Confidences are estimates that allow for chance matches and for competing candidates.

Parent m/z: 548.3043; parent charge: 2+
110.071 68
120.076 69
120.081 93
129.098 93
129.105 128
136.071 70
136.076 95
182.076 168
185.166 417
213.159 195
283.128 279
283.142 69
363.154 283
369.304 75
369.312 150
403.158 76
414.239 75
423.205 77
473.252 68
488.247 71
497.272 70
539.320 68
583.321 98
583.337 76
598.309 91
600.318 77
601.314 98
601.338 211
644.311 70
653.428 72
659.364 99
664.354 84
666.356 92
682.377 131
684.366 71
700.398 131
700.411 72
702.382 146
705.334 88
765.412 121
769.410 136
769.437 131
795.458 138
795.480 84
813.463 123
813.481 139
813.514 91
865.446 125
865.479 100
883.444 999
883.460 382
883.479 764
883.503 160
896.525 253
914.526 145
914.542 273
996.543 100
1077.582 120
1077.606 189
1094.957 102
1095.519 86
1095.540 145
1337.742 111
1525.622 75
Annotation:
Y immonium	136.076
a2	185.166
b2	213.159
y2	283.128
b4	414.239
y6-H2O	664.354
y6	682.377
b7	700.398
y7	769.410
b8-H2O	795.480
b8	813.481
y8-H2O	865.446
y8	883.444
b9-H2O	896.525
b9	914.526
y9	996.543
Proposed sequence: VINSKASLTY
Confidence: 99%
Mods: none
Elemental formula: C49H82N12O16
Precursor error: -2.9 ppm
Intensity explained: 35%
Backbone bonds with an ion: 7 of 9
Taxon: Homo sapiens
Neutral mass: 1094.594 Da
Residues whose order the peaks leave open: K5-S7

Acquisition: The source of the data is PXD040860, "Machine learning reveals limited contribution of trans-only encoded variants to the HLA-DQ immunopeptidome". Sample from Homo sapiens. Recorded for this sample: run type: fraction series; strain: IHW09060; material: HLA-homozygous B lymphoblastoid cells; medium: RPMI with 15% fetal bovine serum and sodium pyruvate; extract: HLA-DQ-bound peptides (SPVL3 antibody affinity eluate); fraction: RP-HPLC fraction 18. Prep note: protease digestion skipped. Measured on TripleTOF 5600.